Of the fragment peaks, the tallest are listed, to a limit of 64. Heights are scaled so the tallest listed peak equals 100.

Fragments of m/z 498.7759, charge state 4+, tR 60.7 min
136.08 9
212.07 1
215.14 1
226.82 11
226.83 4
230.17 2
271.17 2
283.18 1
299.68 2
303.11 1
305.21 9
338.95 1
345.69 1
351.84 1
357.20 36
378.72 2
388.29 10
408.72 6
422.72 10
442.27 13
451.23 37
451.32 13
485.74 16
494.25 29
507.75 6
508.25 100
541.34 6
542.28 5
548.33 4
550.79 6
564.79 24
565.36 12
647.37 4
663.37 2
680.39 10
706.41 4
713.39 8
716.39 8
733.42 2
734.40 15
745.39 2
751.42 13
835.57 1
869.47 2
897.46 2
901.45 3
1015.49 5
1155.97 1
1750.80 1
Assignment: [+304.2071]-HVGDMGNLIADNK[+304.2071] (0.99)
Calculated mass: 1991.0755 Da
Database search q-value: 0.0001
From protein: Superoxide dismutase [Cu-Zn] (sodC, Q6MR06)
Fragment assignments: 271.17 (b2^2), 283.18 (y2^2), 299.68 (b3^2), 303.11 (int MGN), 305.21 (intact tag), 357.20 (b4^2), 422.72 (b5^2), 442.27 (b1), 451.23 (b6^2), 451.32 (y1), 508.25 (b7^2), 541.34 (b2), 548.33 (y2-NH3), 564.79 (b8^2), 565.36 (y2), 663.37 (y3-NH3), 680.39 (y3), 713.39 (b4), 733.42 (y4-H2O), 734.40 (y4-NH3), 751.42 (y4), 901.45 (b6), 1015.49 (b7)

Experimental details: The analysed material came from Bdellovibrio bacteriovorus HD100. The sample: strain: HD100 and K-12 MG1655; material: cell pellet; genotype: wild type; medium: Ca/HEPES buffer. The proteins had been digested by trypsin. Tandem mass spectra were obtained on Orbitrap Fusion Lumos.